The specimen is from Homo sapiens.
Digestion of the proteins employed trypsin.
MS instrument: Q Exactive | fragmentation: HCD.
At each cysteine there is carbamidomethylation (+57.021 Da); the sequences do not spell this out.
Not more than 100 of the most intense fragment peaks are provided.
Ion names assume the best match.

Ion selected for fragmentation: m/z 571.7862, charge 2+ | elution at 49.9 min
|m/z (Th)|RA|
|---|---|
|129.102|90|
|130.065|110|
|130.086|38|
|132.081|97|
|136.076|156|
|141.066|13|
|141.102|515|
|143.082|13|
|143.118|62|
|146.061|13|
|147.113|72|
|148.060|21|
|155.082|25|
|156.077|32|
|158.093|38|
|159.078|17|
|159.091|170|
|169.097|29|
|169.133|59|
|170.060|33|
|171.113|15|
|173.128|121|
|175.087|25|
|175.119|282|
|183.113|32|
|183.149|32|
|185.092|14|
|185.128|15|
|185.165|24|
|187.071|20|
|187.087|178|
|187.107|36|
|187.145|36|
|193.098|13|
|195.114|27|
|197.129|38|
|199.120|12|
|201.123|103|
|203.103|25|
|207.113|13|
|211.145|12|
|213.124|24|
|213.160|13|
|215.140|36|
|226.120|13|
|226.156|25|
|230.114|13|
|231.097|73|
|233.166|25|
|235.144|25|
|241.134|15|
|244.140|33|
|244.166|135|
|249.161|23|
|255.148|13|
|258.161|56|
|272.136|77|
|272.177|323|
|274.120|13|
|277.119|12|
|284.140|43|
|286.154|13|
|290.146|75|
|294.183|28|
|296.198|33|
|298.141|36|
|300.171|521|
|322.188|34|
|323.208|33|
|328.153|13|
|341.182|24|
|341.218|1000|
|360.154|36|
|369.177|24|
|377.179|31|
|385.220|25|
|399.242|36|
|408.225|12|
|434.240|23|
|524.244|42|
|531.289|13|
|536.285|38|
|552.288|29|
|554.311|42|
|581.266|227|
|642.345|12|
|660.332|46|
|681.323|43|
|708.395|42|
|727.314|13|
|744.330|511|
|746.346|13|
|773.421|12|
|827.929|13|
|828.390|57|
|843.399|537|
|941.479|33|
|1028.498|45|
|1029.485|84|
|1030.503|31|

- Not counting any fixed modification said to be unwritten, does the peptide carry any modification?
  No reportable modification.

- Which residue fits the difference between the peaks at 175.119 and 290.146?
  A difference of 115.027 is observed; it matches aspartate (D), residue mass 115.027.

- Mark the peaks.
  175.119 (y1), 290.146 (y2), 377.179 (y3), 524.244 (y4), 581.266 (y5), 744.330 (y6), 843.399 (y7), 1029.485 (y8), 300.171 (b2), 399.242 (b3), 158.093 (y1-NH3), 272.136 (y2-H2O), 360.154 (y3-NH3), 727.314 (y6-NH3), 272.177 (a2), 258.161 (int WV-CO), 286.154 (int WV), 136.076 (Imm-Y), 159.091 (Imm-W)

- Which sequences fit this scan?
  LWVYGFSDR
Estimated confidence: secure
Runners-up: none found

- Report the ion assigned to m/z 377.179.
  The ion at m/z 377.179 is y3, corresponding to the last 3 residues (SDR), charge 1+.

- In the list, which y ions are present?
  y1, y2, y3, y4, y5, y6, y7 and y8.

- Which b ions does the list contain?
  b2 and b3.